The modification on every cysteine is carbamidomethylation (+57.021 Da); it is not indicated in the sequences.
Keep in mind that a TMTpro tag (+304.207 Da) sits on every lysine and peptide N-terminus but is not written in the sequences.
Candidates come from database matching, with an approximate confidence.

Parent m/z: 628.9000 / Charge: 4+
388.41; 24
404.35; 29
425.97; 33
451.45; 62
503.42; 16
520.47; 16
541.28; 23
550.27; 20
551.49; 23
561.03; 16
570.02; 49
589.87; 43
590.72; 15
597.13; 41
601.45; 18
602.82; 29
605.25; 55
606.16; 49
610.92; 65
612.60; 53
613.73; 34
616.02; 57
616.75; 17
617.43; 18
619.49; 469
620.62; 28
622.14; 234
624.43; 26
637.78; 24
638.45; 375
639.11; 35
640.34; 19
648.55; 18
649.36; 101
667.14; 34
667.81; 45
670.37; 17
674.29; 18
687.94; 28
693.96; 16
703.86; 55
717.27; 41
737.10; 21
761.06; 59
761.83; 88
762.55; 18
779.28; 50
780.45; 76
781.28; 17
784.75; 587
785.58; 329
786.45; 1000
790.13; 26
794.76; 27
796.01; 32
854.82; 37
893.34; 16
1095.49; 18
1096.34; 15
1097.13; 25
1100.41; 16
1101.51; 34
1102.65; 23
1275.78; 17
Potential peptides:
1. VVGNMKPPKPTK (0.99)
Molecular formula: C90[13C]28H202N20[15N]8O27S | Calculated monoisotopic mass: 2511.5717 Da | Mass error: -0.3 ppm | Explained intensity: 27% | From protein: Transcriptional repressor CTCF (CTCF, P49711) | Residues: 245-256 | Precursor neutral mass: 2511.571 Da | Residues the ladder does not order: V2-M5, P7-K9, P10-T11
Explained peaks:
- y1, 451.45
- y3, 649.36
- y6²⁺, 638.45
- y7²⁺, 854.82
- b1, 404.35
- b6²⁺, 619.49
- b9³⁺, 622.14

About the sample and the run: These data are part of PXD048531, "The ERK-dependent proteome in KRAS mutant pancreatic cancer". Organism of origin: Homo sapiens. The sample: material: cultured cells; health: pancreatic ductal adenocarcinoma (KRAS mutant); extract: total peptides (global proteome); multiplexed conditions: SCH772984 1 uM vs vehicle (DMSO), 1 h and 24 h; fraction: 16. Cleavage enzyme: trypsin. Data were collected with CID fragmentation on Orbitrap Fusion Lumos. Low-resolution MS/MS; allow 0.5 m/z on fragment masses.